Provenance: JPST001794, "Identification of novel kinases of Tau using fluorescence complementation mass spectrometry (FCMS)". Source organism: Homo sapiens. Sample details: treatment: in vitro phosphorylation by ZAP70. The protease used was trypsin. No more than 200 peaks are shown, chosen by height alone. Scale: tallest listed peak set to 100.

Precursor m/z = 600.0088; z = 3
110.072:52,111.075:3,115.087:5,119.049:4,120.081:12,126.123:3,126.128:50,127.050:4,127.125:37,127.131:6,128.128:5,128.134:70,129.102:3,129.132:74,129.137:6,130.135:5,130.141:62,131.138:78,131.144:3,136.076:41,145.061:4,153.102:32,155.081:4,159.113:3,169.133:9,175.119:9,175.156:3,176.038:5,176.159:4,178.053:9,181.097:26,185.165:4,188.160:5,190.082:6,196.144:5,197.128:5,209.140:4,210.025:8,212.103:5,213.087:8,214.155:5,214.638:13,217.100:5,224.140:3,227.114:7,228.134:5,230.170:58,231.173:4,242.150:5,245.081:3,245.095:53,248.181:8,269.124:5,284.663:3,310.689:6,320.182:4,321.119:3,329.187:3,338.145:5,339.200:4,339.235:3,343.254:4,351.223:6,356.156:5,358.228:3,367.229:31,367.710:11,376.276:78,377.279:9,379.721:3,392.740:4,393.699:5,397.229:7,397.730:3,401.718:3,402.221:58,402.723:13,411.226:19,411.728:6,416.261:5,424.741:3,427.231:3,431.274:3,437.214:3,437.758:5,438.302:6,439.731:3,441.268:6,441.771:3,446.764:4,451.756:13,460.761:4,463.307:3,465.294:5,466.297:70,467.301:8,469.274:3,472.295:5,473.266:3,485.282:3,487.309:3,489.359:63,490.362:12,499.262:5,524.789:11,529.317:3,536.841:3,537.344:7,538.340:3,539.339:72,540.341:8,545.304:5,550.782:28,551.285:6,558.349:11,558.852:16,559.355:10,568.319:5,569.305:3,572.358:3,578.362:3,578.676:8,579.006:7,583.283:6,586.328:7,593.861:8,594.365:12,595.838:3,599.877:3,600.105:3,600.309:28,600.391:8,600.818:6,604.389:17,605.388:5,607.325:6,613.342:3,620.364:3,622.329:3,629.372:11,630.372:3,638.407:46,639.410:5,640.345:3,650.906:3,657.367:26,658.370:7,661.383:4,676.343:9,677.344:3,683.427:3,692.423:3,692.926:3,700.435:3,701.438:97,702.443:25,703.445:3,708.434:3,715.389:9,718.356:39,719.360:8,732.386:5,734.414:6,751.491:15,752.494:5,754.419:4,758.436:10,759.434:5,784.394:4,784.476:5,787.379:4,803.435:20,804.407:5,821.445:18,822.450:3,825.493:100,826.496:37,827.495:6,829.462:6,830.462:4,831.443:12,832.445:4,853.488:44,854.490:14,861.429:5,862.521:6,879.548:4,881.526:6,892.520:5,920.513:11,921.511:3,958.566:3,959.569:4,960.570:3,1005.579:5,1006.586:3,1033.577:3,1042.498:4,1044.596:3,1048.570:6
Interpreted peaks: 376.276 [y1], 489.359 [y2], 604.389 [y3], 701.438 [y4], 351.223 [y4 2+], 424.741 [y5 2+], 473.266 [y6 2+], 1044.596 [y7], 485.282 [b4], 586.328 [b5], 657.367 [b6], 329.187 [b6 2+], 754.419 [b7], 853.488 [b8], 683.427 [y4-H2O], 784.476 [y5-CH4SO], 831.443 [y5-NH3], 392.740 [y5-CH4SO 2+], 881.526 [y6-CH4SO], 441.268 [y6-CH4SO 2+], 227.114 [b2-NH3], 568.319 [b5-H2O], 569.305 [b5-NH3], 284.663 [b5-H2O 2+], 640.345 [b6-NH3], 320.182 [b6-H2O 2+], 1033.577 [b10-CH4SO], 629.372 [a6], 825.493 [a8], 578.676 [p-CH4SO 3+], 230.170 [intact tag], 126.123 [reporter], 126.128 [reporter], 127.125 [reporter], 127.131 [reporter], 128.128 [reporter], 128.134 [reporter], 129.132 [reporter], 129.137 [reporter], 130.135 [reporter], 130.141 [reporter], 131.138 [reporter], 131.144 [reporter], 231.173 [intact tag 13C], 377.279 [y1 13C], 441.771 [y6-CH4SO 2+ 13C], 490.362 [y2 13C], 579.006 [p-CH4SO 3+ 13C], 605.388 [y3 13C], 630.372 [a6 13C], 658.370 [b6 13C], 702.443 [y4 13C], 703.445 [y4 13C2], 826.496 [a8 13C], 827.495 [a8 13C2], 832.445 [y5-NH3 13C], 854.490 [b8 13C]
Rank 1: SRLQTAPVPM(+15.99)PDLK(+229.16) [confident]
Modified residues: oxidation on M10 and a TMT 6/10/11-plex tag on K14 | Molecular formula: C76[13C]4H137N20[15N]O23S | Calculated mass: 1797.0021 Da | Precursor mass error: +1.3 ppm | Bonds covered: 10 of 13 | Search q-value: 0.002 | Protein: Microtubule-associated protein tau (MAPT, P10636) | Organism: Homo sapiens